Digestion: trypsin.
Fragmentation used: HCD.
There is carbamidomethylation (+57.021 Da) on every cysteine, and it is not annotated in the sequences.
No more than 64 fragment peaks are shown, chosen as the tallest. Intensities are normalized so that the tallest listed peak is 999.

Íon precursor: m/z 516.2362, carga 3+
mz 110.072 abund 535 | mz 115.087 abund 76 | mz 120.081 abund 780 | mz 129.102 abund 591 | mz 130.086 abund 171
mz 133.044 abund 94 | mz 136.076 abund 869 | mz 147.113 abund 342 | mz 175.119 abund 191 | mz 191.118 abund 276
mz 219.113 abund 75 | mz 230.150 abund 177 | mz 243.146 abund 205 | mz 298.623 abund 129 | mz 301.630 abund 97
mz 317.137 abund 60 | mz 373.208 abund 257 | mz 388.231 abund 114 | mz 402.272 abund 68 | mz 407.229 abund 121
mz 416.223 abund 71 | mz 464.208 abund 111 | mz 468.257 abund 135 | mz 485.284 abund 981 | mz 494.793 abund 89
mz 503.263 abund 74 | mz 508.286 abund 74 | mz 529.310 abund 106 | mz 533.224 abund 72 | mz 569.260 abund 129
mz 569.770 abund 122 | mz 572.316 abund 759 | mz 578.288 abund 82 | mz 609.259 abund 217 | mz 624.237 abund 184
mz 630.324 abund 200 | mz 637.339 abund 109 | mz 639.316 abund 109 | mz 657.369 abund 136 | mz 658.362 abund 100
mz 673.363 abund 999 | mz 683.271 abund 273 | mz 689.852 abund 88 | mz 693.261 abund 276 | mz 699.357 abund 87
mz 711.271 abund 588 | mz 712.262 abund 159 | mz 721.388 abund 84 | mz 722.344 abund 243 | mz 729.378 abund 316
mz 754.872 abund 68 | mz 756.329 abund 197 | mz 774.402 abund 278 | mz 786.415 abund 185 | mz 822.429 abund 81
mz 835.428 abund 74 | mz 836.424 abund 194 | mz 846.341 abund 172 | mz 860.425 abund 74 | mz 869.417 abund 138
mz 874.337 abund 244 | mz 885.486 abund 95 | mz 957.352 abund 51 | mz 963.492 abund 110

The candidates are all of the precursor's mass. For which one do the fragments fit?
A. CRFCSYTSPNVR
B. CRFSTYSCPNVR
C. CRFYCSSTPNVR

The answer is A.

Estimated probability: 99%
Peak assignments: imm F 120.081, a1 133.044, imm Y 136.076, y1 175.119, y4++ 243.146, b2 317.137, y3 388.231, b3 464.208, y4-NH3 468.257, y4 485.284, y5 572.316, b4 624.237, y6 673.363, a5 683.271, b5-H2O 693.261, b5 711.271, y7 836.424, a6 846.341, b6 874.337